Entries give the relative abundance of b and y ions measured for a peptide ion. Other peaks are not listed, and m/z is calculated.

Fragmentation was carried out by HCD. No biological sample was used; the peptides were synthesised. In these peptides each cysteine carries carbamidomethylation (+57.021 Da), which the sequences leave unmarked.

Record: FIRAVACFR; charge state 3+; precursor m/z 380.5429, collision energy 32
<pre>
175.119 ... 29 y1
209.134 ... 9 b3²⁺
241.613 ... 3 y3²⁺
244.653 ... 5 b4²⁺
261.160 ... 3 b2
322.187 ... 37 y2
417.261 ... 30 b3
440.235 ... 48 y7²⁺
482.218 ... 63 y3
488.298 ... 32 b4
496.777 ... 100 y8²⁺
553.255 ... 71 y4
587.366 ... 22 b5
652.324 ... 8 y5
658.404 ... 9 b6
723.361 ... 19 y6
818.434 ... 1 b7
</pre>

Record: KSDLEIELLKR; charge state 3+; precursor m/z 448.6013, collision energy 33
<pre>
175.119 ... 45 y1
208.653 ... 6 y3²⁺
216.134 ... 3 b2
265.195 ... 20 y4²⁺
303.214 ... 37 y2
329.716 ... 8 y5²⁺
331.161 ... 6 b3
386.258 ... 13 y6²⁺
416.298 ... 72 y3
444.245 ... 15 b4
450.779 ... 7 y7²⁺
507.321 ... 15 y8²⁺
529.382 ... 84 y4
564.835 ... 8 y9²⁺
573.288 ... 45 b5
608.351 ... 29 y10²⁺
658.425 ... 100 y5
686.372 ... 22 b6
771.509 ... 44 y6
815.415 ... 15 b7
900.551 ... 25 y7
928.499 ... 3 b8
1013.635 ... 5 y8
</pre>

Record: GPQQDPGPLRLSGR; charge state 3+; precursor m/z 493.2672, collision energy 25
<pre>
155.081 ... 6 b2
283.140 ... 3 b3
411.199 ... 2 b4
428.262 ... 2 y8²⁺
476.788 ... 100 y9²⁺
526.226 ... 10 b5
534.301 ... 12 y10²⁺
598.331 ... 24 y11²⁺
662.360 ... 19 y12²⁺
</pre>

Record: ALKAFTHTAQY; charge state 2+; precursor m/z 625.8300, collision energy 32
<pre>
182.081 ... 33 y1
185.128 ... 45 b2
310.140 ... 44 y2
313.223 ... 17 b3
384.261 ... 45 b4
385.221 ... 19 b7²⁺
435.745 ... 35 b8²⁺
471.264 ... 23 b9²⁺
531.329 ... 32 b5
533.769 ... 65 y9²⁺
535.293 ... 57 b10²⁺
590.311 ... 19 y10²⁺
619.283 ... 41 y5
720.331 ... 32 y6
769.436 ... 34 b7
867.400 ... 60 y7
870.483 ... 17 b8
938.437 ... 100 y8
941.520 ... 38 b9
1066.532 ... 62 y9
</pre>

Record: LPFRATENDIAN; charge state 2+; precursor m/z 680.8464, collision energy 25
<pre>
133.061 ... 22 y1
204.098 ... 38 y2
211.144 ... 2 b2
317.182 ... 3 y3
432.209 ... 1 y4
514.314 ... 2 b4
522.759 ... 100 b9²⁺
546.252 ... 1 y5
579.301 ... 33 b10²⁺
585.351 ... 2 b5
614.820 ... 28 b11²⁺
624.304 ... 5 y11²⁺
686.398 ... 4 b6
815.441 ... 6 b7
929.484 ... 4 b8
1044.511 ... 48 b9
1150.549 ... 2 y10
1157.595 ... 45 b10
1228.632 ... 21 b11
1247.601 ... 1 y11
</pre>

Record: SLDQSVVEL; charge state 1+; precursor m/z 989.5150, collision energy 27
<pre>
201.123 ... 36 b2
316.150 ... 33 b3
444.209 ... 53 b4
531.241 ... 100 b5
630.309 ... 100 b6
729.378 ... 47 b7
858.420 ... 44 b8
</pre>

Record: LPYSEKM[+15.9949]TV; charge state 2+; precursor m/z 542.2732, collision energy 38
<pre>
118.086 ... 21 y1
211.144 ... 77 b2
219.134 ... 66 y2
366.169 ... 32 y3
374.207 ... 9 b3
461.239 ... 8 b4
485.731 ... 53 y8²⁺
494.264 ... 59 y4
590.282 ... 11 b5
623.307 ... 22 y5
710.339 ... 100 y6
718.377 ... 16 b6
873.402 ... 73 y7
970.455 ... 21 y8
</pre>

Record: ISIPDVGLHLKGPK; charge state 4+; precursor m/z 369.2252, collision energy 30
<pre>
147.113 ... 8 y1
201.123 ... 29 b2
244.166 ... 13 y2
283.848 ... 2 y8³⁺
301.187 ... 48 y3
314.207 ... 13 b3
340.216 ... 90 y6²⁺
387.564 ... 12 y11³⁺
396.758 ... 15 y7²⁺
411.260 ... 16 b4
425.269 ... 100 y8²⁺
429.282 ... 30 y4
454.270 ... 5 y13³⁺
474.803 ... 31 y9²⁺
523.306 ... 2 b10²⁺
526.287 ... 10 b5
532.317 ... 16 y10²⁺
542.366 ... 50 y5
580.843 ... 20 y11²⁺
679.425 ... 45 y6
792.509 ... 4 y7
849.531 ... 17 y8
948.599 ... 5 y9
1063.626 ... 4 y10
</pre>

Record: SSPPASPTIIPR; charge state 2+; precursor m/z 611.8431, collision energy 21
<pre>
524.811 ... 100 y10²⁺
527.246 ... 2 b6
696.440 ... 2 y6
951.562 ... 3 y9
</pre>

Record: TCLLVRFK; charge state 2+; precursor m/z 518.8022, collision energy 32
<pre>
147.113 ... 18 y1
262.086 ... 62 b2
294.181 ... 6 y2
372.215 ... 3 b6²⁺
375.170 ... 20 b3
388.263 ... 3 y6²⁺
450.282 ... 15 y3
468.278 ... 23 y7²⁺
488.254 ... 5 b4
549.351 ... 36 y4
662.435 ... 65 y5
743.423 ... 5 b6
775.519 ... 100 y6
890.492 ... 3 b7
935.549 ... 6 y7
</pre>

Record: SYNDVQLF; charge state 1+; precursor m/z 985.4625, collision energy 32
<pre>
166.086 ... 32 y1
251.103 ... 43 b2
279.170 ... 5 y2
365.146 ... 16 b3
407.229 ... 6 y3
480.173 ... 100 b4
579.241 ... 25 b5
707.299 ... 9 b6
820.384 ... 7 b7
</pre>

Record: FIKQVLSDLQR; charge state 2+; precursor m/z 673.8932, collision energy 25
<pre>
175.119 ... 3 y1
261.160 ... 7 b2
303.178 ... 2 y2
389.255 ... 7 b3
416.262 ... 9 y3
517.313 ... 18 b4
531.289 ... 5 y4
543.817 ... 100 y9²⁺
600.359 ... 9 y10²⁺
616.382 ... 14 b5
618.321 ... 22 y5
729.466 ... 9 b6
731.405 ... 39 y6
816.498 ... 2 b7
830.473 ... 34 y7
931.525 ... 5 b8
958.532 ... 51 y8
1086.627 ... 17 y9
1172.667 ... 3 b10
</pre>